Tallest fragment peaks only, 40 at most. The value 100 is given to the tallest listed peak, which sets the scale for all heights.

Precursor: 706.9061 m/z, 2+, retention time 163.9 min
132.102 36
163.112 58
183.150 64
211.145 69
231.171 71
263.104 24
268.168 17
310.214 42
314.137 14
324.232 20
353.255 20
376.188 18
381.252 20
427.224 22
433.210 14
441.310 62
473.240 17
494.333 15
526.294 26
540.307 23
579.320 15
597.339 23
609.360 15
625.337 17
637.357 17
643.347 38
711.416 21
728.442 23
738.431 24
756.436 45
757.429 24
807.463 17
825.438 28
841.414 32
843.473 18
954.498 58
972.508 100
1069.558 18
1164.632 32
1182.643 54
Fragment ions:
972.508  b9
231.171  y2
211.145  internal PL
183.150  internal PL-CO
441.310  y4
954.498  b9-H2O
1182.643  b11
756.436  b7
310.214  internal PLV
643.347  b6
132.102  y1
1164.632  b11-H2O
738.431  b7-H2O
263.104  b2
540.307  internal PLLSE
728.442  a7
324.232  internal PLL
381.252  internal LGPL
843.473  b8
376.188  b3
1069.558  b10
637.357  internal PLLSEP
625.337  b6-H2O
268.168  internal LGP
314.137  internal SEP
433.210  b4
Shortlist:
1) FDLGPLLSEPLVL (high)
Modified residues: none
Elemental formula: C68H109N13O19
Explained intensity: 74%
Bonds covered: 10 of 12
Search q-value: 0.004
Source protein: Myozenin-1 (MYOZ1, Q4PS85)
Position in protein: 244-256
Taxon: Sus scrofa

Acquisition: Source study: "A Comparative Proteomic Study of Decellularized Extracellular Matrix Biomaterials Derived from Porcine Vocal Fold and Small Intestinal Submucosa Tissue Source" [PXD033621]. Species: Sus scrofa. Experimental condition: material: vocal fold; treatment: decellularized. The peptides come from proteins digested with trypsin. Recorded on Orbitrap Fusion.